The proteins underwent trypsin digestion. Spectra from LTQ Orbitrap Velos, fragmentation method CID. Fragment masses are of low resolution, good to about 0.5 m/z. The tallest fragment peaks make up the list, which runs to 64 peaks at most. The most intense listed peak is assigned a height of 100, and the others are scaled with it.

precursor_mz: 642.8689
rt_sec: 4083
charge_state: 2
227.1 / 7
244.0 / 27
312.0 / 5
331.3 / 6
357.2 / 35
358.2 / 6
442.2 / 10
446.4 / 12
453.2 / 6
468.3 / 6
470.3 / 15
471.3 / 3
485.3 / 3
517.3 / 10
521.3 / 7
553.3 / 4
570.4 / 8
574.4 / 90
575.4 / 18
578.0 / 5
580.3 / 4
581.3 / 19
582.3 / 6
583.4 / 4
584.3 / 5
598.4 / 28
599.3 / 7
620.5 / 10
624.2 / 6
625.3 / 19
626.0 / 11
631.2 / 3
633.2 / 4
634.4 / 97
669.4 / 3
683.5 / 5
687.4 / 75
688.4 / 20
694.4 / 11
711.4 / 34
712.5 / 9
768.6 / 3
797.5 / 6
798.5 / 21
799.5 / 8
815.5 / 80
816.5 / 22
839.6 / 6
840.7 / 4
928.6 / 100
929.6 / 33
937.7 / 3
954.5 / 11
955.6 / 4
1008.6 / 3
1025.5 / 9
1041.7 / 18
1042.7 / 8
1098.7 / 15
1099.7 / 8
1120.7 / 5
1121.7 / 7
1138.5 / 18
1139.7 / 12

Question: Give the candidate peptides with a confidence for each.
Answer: WGILQLGADAIK - near certain

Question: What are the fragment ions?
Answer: 331.3 (y3) | 446.4 (y4) | 517.3 (y5) | 574.4 (y6) | 687.4 (y7) | 815.5 (y8) | 928.6 (y9) | 1041.7 (y10) | 1098.7 (y11) | 244.0 (b2) | 357.2 (b3) | 470.3 (b4) | 598.4 (b5) | 711.4 (b6) | 839.6 (b8) | 954.5 (b9) | 1025.5 (b10) | 1138.5 (b11) | 669.4 (y7-H2O) | 797.5 (y8-H2O) | 798.5 (y8-NH3) | 227.1 (b2-NH3) | 580.3 (b5-H2O) | 581.3 (b5-NH3) | 694.4 (b6-NH3) | 1008.6 (b10-NH3) | 1120.7 (b11-H2O) | 1121.7 (b11-NH3) | 442.2 (a4) | 570.4 (a5) | 683.5 (a6) | 358.2 (b3 13C) | 471.3 (b4 13C) | 575.4 (y6 13C) | 582.3 (b5-NH3 13C) | 599.3 (b5 13C) | 688.4 (y7 13C) | 712.5 (b6 13C) | 799.5 (y8-NH3 13C) | 816.5 (y8 13C) | 840.7 (b8 13C) | 929.6 (y9 13C) | 955.6 (b9 13C) | 1042.7 (y10 13C) | 1099.7 (y11 13C) | 1139.7 (b11 13C)